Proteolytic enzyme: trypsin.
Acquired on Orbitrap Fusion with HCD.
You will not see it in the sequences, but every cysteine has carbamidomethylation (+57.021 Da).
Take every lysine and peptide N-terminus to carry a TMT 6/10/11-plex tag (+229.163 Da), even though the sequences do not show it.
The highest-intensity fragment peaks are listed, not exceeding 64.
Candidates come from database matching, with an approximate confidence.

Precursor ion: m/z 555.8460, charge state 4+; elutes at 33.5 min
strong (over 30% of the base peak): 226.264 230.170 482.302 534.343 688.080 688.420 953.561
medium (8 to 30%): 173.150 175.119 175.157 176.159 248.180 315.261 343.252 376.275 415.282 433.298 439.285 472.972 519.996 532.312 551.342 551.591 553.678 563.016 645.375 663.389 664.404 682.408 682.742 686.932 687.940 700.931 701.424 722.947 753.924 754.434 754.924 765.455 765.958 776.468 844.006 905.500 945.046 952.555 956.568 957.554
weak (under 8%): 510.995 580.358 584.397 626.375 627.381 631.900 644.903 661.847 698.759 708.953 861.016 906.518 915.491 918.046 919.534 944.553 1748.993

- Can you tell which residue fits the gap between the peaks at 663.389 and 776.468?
  The interval measures 113.079 and matches leucine or isoleucine (L/I), residue mass 113.084.

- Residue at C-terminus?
  It is lysine (K).

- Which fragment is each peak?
  intact tag = 230.17, a(1) = 315.26, b(1) = 343.25, y(1) = 376.28, b(3)^2 = 415.28, y(2) = 433.30, b(5)^3 = 439.29, b(6)^3 = 482.30, b(7)^3 = 520.00, y(3) = 534.34, prec-H2O^4 = 551.34, prec-NH3^4 = 551.59, b(8)^3 = 563.02, y(4)-H2O = 645.38, y(4) = 663.39, b(6)^2 = 722.95, y(5) = 776.47, b(8)^2 = 844.01, y(6) = 905.50

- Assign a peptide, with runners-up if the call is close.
  LKEKEELETGK - 99%

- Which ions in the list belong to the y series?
  y1, y2, y3, y4, y5 and y6.